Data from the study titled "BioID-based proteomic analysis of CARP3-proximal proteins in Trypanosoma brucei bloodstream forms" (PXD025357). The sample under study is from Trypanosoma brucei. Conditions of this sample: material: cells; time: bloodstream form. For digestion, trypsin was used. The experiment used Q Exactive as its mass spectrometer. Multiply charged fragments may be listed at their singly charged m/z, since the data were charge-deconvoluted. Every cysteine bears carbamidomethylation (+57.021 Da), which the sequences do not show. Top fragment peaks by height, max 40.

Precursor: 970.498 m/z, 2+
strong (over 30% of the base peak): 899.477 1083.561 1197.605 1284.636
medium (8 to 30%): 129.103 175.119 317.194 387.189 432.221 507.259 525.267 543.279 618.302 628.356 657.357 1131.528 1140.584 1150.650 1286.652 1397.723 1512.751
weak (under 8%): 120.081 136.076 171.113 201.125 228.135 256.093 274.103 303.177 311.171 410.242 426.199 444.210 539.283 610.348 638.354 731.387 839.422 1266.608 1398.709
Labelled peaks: 129.10 [a2] | 171.11 [internal GL] | 175.12 [y1] | 201.13 [internal IS] | 228.14 [internal GLG] | 256.09 [internal GTD-H2O] | 274.10 [internal GTD] | 317.19 [y3] | 387.19 [internal LGTD] | 410.24 [b5-H2O] | 432.22 [y4] | 525.27 [b6-H2O] | 543.28 [b6] | 618.30 [y5] | 638.35 [b7-H2O] | 731.39 [y6] | 839.42 [b10-H2O] | 899.48 [y8] | 1083.56 [y10] | 1140.58 [y11] | 1197.61 [y12] | 1284.64 [y13] | 1397.72 [y14] | 1512.75 [y15]
Peptide: VGLGTDISGGPSPAIWDAAR (99%)
Modified residues: none; Formula: C85H134N24O28; Theoretical neutral mass: 1938.9799 Da; Matched intensity: 76%; Backbone bonds with an ion: 12 of 19; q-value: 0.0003; Neutral mass: 1938.981 Da; Residues the ladder does not order: V1-T5, P11-S12, P13-A14